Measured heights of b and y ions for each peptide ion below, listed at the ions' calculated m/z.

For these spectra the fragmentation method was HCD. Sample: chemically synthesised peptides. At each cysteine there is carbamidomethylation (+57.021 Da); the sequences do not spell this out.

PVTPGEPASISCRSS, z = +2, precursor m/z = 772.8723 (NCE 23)
197.128/28% <b2+>
298.176/82% <b3+>
452.250/2% <b5+>
482.729/2% <y9++>
509.214/1% <y4+>
581.293/29% <b6+>
596.246/8% <y5+>
624.288/94% <y12++>
674.812/100% <y13++>
676.835/2% <b13++>
709.330/3% <y6+>
720.351/4% <b14++>
724.346/2% <y14++>
749.383/2% <b8+>
796.362/5% <y7+>
836.415/1% <b9+>
949.499/3% <b10+>
964.452/46% <y9+>
1093.494/2% <y10+>
1150.516/3% <y11+>
1247.568/66% <y12+>
1348.616/14% <y13+>

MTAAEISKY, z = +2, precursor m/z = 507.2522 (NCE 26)
182.081/11% <y1+>
233.095/41% <b2+>
304.133/10% <b3+>
310.176/10% <y2+>
375.170/7% <b4+>
397.208/16% <y3+>
441.732/3% <y8++>
504.212/6% <b5+>
510.292/15% <y4+>
617.296/3% <b6+>
639.335/20% <y5+>
704.328/2% <b7+>
710.372/32% <y6+>
781.409/100% <y7+>
832.423/3% <b8+>
882.457/62% <y8+>

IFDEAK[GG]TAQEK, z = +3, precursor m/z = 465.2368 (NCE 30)
147.113/16% <y1+>
261.160/18% <b2+>
276.155/19% <y2+>
288.653/1% <y5++>
376.187/8% <b3+>
404.214/14% <y3+>
409.722/10% <y6++>
445.241/17% <y7++>
475.251/39% <y4+>
505.229/5% <b4+>
509.762/5% <y8++>
567.275/17% <y9++>
576.299/100% <y5+>
640.810/26% <y10++>
818.437/22% <y6+>
889.474/21% <y7+>
1018.516/8% <y8+>
1133.543/5% <y9+>

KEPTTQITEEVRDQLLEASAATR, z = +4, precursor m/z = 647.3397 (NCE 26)
175.119/5% <y1+>
253.140/4% <y5++>
258.145/2% <b2+>
276.167/7% <y2+>
288.659/5% <y6++>
343.179/2% <b6++>
347.204/21% <y3+>
353.180/2% <y7++>
399.721/2% <b7++>
409.722/3% <y8++>
418.241/24% <y4+>
450.245/10% <b8++>
456.245/2% <b4+>
505.273/46% <y5+>
514.767/1% <b9++>
552.613/5% <b14+++>
557.293/4% <b5+>
576.310/48% <y6+>
579.288/2% <b10++>
590.307/7% <b15+++>
628.002/5% <b16+++>
628.822/2% <b11++>
665.857/3% <y12++>
671.016/4% <b17+++>
685.352/22% <b6+>
705.353/56% <y7+>
706.873/4% <b12++>
715.392/6% <y13++>
771.064/2% <b21+++>
777.071/4% <y21+++>
779.913/15% <y14++>
798.436/9% <b7+>
818.437/11% <y8+>
828.415/56% <b14++>
844.434/20% <y15++>
884.957/100% <b15++>
894.958/25% <y16++>
899.483/3% <b8+>
941.499/32% <b16++>
951.500/5% <y17++>
1006.021/23% <b17++>
1041.539/6% <b18++>

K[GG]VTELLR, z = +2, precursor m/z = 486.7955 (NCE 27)
175.119/9% <y1+>
288.203/5% <y2+>
342.214/13% <b2+>
401.287/5% <y3+>
443.261/4% <b3+>
530.330/9% <y4+>
572.304/1% <b4+>
631.377/100% <y5+>
685.388/2% <b5+>
730.446/19% <y6+>
798.472/3% <b6+>

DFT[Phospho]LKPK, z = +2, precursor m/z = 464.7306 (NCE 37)
147.113/16% <y1+>
244.166/100% <y2+>
263.103/7% <b2+>
372.261/23% <y3+>
444.117/4% <b3+>
485.345/15% <y4+>
666.359/1% <y5+>

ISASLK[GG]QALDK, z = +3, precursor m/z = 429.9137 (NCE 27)
147.113/36% <y1+>
201.123/50% <b2+>
262.140/62% <y2+>
272.160/2% <b3+>
357.711/4% <b6++>
359.193/17% <b4+>
375.224/42% <y3+>
408.732/27% <y6++>
446.261/69% <y4+>
457.259/7% <b8++>
465.274/42% <y7++>
472.277/6% <b5+>
508.790/98% <y8++>
544.309/57% <y9++>
571.314/4% <b10++>
574.320/89% <y5+>
587.825/100% <y10++>
714.414/5% <b6+>
816.457/78% <y6+>
913.510/12% <b8+>
929.541/26% <y7+>
1016.573/44% <y8+>

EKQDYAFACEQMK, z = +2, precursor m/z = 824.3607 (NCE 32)
147.113/23% <y1+>
258.145/23% <b2+>
278.153/29% <y2+>
386.203/48% <b3+>
406.212/27% <y3+>
501.230/15% <b4+>
535.254/30% <y4+>
695.285/62% <y5+>
735.331/6% <b6+>
759.839/19% <y12++>
766.322/82% <y6+>
882.399/5% <b7+>
913.391/100% <y7+>
984.428/97% <y8+>
1147.491/62% <y9+>
1262.518/61% <y10+>
1390.577/30% <y11+>